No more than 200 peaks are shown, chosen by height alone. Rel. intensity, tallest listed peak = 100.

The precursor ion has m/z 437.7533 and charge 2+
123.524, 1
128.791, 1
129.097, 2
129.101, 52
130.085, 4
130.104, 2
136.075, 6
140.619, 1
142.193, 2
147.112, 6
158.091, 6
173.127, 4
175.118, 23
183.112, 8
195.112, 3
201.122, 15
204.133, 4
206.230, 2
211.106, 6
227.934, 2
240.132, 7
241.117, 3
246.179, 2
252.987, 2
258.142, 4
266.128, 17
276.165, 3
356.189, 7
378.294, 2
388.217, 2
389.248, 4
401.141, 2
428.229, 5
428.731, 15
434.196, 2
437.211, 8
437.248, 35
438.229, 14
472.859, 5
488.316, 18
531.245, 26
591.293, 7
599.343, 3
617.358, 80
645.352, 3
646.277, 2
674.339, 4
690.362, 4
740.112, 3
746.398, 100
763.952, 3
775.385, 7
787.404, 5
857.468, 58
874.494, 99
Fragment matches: y1 at 175.118; y2 at 276.165; y3 at 389.248; y4 at 488.316; y5 at 617.358; y6 at 746.398; b2 at 258.142; y1-NH3 at 158.091; b2-H2O at 240.132; b2-NH3 at 241.117; parent at 874.494
Assignment: KEEVITR - 99%
Chemical formula: C37H67N11O13 | Theoretical neutral mass: 873.4920 Da | Error: +0.1 ppm | Bonds covered: 6 of 6 | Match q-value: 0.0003 | Measured neutral mass: 873.492 Da | Stretches of unproven order: none

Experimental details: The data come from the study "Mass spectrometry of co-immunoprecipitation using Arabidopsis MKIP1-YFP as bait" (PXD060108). The sample is from Arabidopsis thaliana. The sample: strain: Col-0; extract: anti-YFP co-immunoprecipitate. For digestion, trypsin was used. For these measurements the instrument was Q Exactive. Multiply charged fragments may be listed at their singly charged m/z, since the data were charge-deconvoluted.